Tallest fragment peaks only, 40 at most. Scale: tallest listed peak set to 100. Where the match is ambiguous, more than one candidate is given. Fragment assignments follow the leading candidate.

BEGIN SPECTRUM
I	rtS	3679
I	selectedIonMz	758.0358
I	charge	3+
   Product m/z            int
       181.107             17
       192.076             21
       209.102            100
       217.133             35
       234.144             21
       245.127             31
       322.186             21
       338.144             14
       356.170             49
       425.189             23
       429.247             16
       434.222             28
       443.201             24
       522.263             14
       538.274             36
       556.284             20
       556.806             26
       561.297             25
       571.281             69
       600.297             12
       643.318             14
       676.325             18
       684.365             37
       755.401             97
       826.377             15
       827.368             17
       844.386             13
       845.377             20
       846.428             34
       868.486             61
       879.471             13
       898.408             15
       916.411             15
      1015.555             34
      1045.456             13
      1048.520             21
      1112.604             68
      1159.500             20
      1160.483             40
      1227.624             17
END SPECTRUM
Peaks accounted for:
181.107,a2
209.102,b2
217.133,int. PF-28
234.144,y2
245.127,int. PF
322.186,int. AIH
338.144,int. HAE
356.170,b3
425.189,b4-18
429.247,int. PFIA
434.222,y4
443.201,b4
538.274,b5-18
556.284,b5
556.806,y10(2+)
571.281,y5
643.318,b6
684.365,y6
755.401,y7
827.368,b8-18
845.377,b8
868.486,y8
898.408,b9-18
916.411,b9
1015.555,y9
1045.456,b10
1112.604,y10
1160.483,b11
1227.624,y11
Peptide: AHFSISN[Deamidated]SAEDPFIAIHAESK
Estimated probability: 85%
Also possible: something unlisted - 15%
Modifications: deamidation on N7
Monoisotopic mass: 2271.0808 Da
Precursor error: +2.1 ppm
Bond coverage: 16 of 20
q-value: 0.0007
Residues the ladder does not order: A1-H2, N7-S8, A18-E19, S20-K21

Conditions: Sampled organism(s): Homo sapiens. Sample details: material: saliva. Proteolysis was carried out with trypsin. Instrument and fragmentation method: Q Exactive, HCD.